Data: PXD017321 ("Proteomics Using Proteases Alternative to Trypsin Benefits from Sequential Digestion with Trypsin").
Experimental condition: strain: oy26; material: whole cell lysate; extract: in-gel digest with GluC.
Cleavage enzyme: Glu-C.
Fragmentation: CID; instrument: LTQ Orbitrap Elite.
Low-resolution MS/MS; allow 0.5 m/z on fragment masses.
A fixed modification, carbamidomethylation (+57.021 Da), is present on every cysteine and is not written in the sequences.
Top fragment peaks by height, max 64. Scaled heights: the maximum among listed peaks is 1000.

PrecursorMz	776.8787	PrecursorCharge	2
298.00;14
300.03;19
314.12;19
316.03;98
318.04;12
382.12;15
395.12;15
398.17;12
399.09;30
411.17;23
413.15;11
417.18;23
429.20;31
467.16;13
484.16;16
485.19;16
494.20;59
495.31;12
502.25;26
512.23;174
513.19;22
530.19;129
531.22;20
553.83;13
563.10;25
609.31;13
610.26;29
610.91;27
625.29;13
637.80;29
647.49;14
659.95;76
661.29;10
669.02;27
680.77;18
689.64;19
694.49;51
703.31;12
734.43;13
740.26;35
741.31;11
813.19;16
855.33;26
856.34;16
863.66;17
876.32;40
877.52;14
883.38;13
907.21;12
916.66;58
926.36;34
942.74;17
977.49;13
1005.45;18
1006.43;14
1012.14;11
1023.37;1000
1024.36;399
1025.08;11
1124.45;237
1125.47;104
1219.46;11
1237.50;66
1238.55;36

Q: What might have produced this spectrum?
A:
1. SEVLTPADDINHIE (0.99)

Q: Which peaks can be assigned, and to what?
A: 316.03 b3; 411.17 b4-H2O; 429.20 b4; 494.20 y4-H2O; 495.31 y4-H2O iso1; 502.25 a5; 512.23 b5-H2O or y4; 530.19 b5; 531.22 b5 iso1; 659.95 y12-H2O²⁺; 669.02 y12²⁺; 740.26 y6; 741.31 y6 iso1; 855.33 y7; 856.34 y7 iso1; 926.36 y8; 1023.37 y9; 1024.36 y9 iso1; 1124.45 y10; 1125.47 y10 iso1; 1237.50 y11; 1238.55 y11 iso1

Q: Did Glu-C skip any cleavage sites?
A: 1 left uncut: after E2.

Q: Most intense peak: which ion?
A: The peak at m/z 1023.37 comes from y9, that is, the last 9 residues (PADDINHIE), charge 1+.

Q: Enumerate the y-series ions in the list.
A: y6, y7, y8, y9, y10, y11 and y12.